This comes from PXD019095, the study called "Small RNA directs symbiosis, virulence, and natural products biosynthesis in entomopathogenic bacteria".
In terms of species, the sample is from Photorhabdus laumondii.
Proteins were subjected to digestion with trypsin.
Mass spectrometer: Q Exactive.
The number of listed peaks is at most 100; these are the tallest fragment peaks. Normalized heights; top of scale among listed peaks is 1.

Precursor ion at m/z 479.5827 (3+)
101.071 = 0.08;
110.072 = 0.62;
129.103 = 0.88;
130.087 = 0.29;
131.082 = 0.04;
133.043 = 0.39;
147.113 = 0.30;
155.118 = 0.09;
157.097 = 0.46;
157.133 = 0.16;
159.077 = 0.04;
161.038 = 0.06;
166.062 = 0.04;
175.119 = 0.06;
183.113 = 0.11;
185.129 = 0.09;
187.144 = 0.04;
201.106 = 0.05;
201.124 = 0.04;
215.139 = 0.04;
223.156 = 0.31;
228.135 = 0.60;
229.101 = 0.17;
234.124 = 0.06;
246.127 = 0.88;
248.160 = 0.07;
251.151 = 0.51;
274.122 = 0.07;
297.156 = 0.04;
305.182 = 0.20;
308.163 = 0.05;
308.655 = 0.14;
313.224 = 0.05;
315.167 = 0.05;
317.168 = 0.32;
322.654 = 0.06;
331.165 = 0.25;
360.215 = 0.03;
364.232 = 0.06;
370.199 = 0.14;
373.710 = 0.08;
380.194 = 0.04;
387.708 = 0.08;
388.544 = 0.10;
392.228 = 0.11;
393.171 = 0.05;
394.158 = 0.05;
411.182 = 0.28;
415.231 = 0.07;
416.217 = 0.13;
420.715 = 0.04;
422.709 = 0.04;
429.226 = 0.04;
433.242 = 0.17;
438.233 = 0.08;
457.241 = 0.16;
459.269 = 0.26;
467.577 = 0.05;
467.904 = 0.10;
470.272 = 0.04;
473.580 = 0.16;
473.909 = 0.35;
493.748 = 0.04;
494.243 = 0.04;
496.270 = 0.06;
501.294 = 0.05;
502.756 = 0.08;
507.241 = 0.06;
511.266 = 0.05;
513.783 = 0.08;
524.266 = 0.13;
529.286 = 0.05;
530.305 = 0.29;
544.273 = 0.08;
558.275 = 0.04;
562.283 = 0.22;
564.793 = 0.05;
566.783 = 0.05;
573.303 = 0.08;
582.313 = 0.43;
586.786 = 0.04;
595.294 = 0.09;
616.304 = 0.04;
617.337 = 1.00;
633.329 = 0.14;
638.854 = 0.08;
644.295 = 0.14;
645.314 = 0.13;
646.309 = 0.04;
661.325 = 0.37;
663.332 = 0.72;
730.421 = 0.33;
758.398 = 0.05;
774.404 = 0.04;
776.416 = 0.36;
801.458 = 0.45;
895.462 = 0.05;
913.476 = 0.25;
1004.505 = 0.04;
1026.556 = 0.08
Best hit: C[Carbamidomethyl]LHLHLTEQGTK - high
Chemical formula: C61H101N19O19S
Explained intensity: 62%
Bond coverage: 11 of 11
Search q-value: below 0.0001
Source protein: Transcriptional repressor MprA (mprA, A0A6L9JJ99)
Protein's organism: Photorhabdus laumondii
Measured neutral mass: 1435.726 Da
Annotation:
- Imm-Q, 101.071
- Imm-H, 110.072
- y1-H2O, 129.103
- y1-NH3, 130.087
- internal GT-CO, 131.082
- a1, 133.043
- y1, 147.113
- internal GT, 159.077
- internal LT-CO, 187.144
- internal LT, 215.139
- internal LH-CO, 223.156
- a2, 246.127
- y2, 248.160
- internal LH, 251.151
- b2, 274.122
- y3, 305.182
- b5++, 331.165
- internal LHL, 364.232
- b6++, 387.708
- y10+++, 388.544
- b3-H2O, 393.171
- b3, 411.182
- y4-H2O, 415.231
- y4-NH3, 416.217
- b7-H2O++, 429.226
- y4, 433.242
- b7++, 438.233
- y8++, 457.241
- prec-H2O+++, 473.580
- prec-NH3+++, 473.909
- b8-H2O++, 493.748
- b8-H2O++ isotope, 494.243
- a4, 496.270
- internal LHLH, 501.294
- b8++, 502.756
- y9++, 513.783
- b4, 524.266
- y5-H2O, 544.273
- b9-NH3++, 558.275
- y5, 562.283
- b9++, 566.783
- y10-H2O++, 573.303
- y10++, 582.313
- b10-NH3++, 586.786
- b10++, 595.294
- a5, 633.329
- y11++, 638.854
- y6-NH3, 646.309
- b5, 661.325
- y6, 663.332
- y7-H2O, 758.398
- b6, 774.404
- y7, 776.416
- y8-H2O, 895.462
- y8, 913.476
- b8, 1004.505
- y9, 1026.556
Likely interfering peptide: GVALSAGVQR, 2+, precursor 479.28. Ions: b2 157.097, y1 175.119, b3 228.135, y4 459.269, y5 530.305, y6 617.337, y7 730.421, y8 801.458